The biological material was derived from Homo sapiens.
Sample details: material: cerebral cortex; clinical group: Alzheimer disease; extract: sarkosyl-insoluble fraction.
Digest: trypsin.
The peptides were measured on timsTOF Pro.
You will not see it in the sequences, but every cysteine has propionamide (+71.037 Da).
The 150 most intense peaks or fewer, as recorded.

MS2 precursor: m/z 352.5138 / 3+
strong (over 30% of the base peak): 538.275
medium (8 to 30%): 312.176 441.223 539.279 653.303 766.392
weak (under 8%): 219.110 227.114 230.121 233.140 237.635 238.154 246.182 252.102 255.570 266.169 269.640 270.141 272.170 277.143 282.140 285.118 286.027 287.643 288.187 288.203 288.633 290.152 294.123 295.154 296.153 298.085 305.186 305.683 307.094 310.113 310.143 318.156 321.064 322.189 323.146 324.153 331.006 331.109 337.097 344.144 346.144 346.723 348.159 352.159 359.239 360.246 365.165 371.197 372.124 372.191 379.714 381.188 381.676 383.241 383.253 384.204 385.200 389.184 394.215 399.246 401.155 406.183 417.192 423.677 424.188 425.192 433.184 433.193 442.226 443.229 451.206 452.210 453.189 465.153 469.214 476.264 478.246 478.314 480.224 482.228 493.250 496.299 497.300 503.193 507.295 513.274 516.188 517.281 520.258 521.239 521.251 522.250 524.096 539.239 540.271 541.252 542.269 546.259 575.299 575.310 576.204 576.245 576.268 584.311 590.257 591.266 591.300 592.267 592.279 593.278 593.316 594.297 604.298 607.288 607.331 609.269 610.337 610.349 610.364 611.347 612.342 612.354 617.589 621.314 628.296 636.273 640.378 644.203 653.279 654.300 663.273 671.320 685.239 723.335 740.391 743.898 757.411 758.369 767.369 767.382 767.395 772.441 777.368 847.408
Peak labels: 312.18 y2; 441.22 y3; 538.28 y4; 269.64 y4²⁺; 653.30 y5; 766.39 y6; 219.11 b2; 290.15 b3; 295.15 y2-NH3; 424.19 y3-NH3; 520.26 y4-H2O; 521.25 y4-NH3; 636.27 y5-NH3; 318.16 y5-H2O²⁺; 539.28 y4 13C; 654.30 y5 13C; 767.40 y6 13C
Assignment: FAALDPEHR (99%)
Formula: C47H70N14O14; Error: -0.0 ppm; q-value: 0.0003; Protein match: PHD finger protein 24 (PHF24, Q9UPV7); Location: 252-260; Taxon: Homo sapiens; Residues the ladder does not order: F1-A2, H8-R9